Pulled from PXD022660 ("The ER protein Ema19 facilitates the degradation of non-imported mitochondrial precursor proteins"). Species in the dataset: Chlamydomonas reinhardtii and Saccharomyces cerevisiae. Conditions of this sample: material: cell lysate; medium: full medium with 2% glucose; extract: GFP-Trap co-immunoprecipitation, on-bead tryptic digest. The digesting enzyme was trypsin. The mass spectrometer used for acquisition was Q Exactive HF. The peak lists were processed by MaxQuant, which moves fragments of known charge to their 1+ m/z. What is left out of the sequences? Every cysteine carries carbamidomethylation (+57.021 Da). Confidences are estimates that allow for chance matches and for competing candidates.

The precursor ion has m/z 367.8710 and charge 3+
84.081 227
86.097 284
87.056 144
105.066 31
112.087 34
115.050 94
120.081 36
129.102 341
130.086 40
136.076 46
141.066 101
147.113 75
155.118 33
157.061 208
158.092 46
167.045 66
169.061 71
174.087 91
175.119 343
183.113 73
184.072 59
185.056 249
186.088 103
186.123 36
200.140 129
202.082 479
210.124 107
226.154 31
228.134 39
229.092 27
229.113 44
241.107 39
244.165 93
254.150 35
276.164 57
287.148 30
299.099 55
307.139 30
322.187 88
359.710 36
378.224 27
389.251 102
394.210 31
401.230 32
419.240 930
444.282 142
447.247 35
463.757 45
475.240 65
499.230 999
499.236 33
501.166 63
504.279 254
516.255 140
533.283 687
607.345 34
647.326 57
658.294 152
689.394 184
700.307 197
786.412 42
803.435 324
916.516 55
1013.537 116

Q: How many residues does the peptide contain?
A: 10 amino acid residues.

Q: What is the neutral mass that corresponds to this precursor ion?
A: It is 1100.591 Da, since (m/z − 1.00728) × 3 gives that value.

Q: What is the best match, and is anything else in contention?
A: ANINGKDITR (firm, 99%)

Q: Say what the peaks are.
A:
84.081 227 immonium K-NH3
86.097 284 immonium L/I
87.056 144 immonium N
105.066 31 ?
112.087 34 immonium R-NH3
115.050 94 ?
120.081 36 ?
129.102 341 ?
130.086 40 ?
136.076 46 ?
141.066 101 ?
147.113 75 ?
155.118 33 ?
157.061 208 ?
158.092 46 a(2)+
167.045 66 ?
169.061 71 b(2)-NH3+
174.087 91 ?
175.119 343 y(1)+
183.113 73 ?
184.072 59 ?
185.056 249 ?
186.088 103 b(2)+
186.123 36 y(3)-H2O++
200.140 129 ?
202.082 479 ?
210.124 107 ?
226.154 31 ?
228.134 39 ?
229.092 27 ?
229.113 44 ?
241.107 39 ?
244.165 93 ?
254.150 35 ?
276.164 57 y(2)+
287.148 30 ?
299.099 55 ?
307.139 30 ?
322.187 88 ?
359.710 36 ?
378.224 27 ?
389.251 102 y(3)+
394.210 31 ?
401.230 32 ?
419.240 930 ?
444.282 142 ?
447.247 35 ?
463.757 45 ?
475.240 65 ?
499.230 999 ?
499.236 33 ?
501.166 63 ?
504.279 254 y(4)+
516.255 140 ?
533.283 687 ?
607.345 34 ?
647.326 57 ?
658.294 152 ?
689.394 184 y(6)+
700.307 197 ?
786.412 42 y(7)-NH3+
803.435 324 y(7)+
916.516 55 y(8)+
1013.537 116 y(9)-NH3+

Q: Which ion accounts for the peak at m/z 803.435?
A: The signal at m/z 803.435 corresponds to y(7)+, namely the last 7 residues (NGKDITR), charge 1+.

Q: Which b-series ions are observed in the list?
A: b2.